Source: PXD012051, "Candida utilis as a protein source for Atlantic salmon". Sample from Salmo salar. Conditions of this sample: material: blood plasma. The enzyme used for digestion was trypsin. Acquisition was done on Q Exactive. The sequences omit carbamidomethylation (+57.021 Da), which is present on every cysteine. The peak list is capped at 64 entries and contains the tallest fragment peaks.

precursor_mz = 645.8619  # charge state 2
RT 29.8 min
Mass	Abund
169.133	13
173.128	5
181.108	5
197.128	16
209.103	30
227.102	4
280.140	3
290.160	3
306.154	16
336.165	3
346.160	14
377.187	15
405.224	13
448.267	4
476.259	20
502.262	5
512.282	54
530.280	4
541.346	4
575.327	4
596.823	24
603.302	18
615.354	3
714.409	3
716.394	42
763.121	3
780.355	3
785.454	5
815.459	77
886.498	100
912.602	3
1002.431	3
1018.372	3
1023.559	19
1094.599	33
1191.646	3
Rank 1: VPAHAVITRPET [secure]
Mods: none; Chemical formula: C57H95N17O17; Calculated mass: 1289.7092 Da; Bond coverage: 9 of 11; Precursor neutral mass: 1289.709 Da; Stretches of unproven order: P10-T12
Peaks accounted for:
169.133 → a2
181.108 → int(AH-CO)
197.128 → b2
209.103 → int(AH)
227.102 → int(PE)
280.140 → int(AHA)
306.154 → int(PAH)
346.160 → y3
405.224 → b4
448.267 → a5
476.259 → b5
502.262 → y4
512.282 → y9++
575.327 → b6
603.302 → y5
716.394 → y6
815.459 → y7
886.498 → y8
1023.559 → y9
1094.599 → y10
1191.646 → y11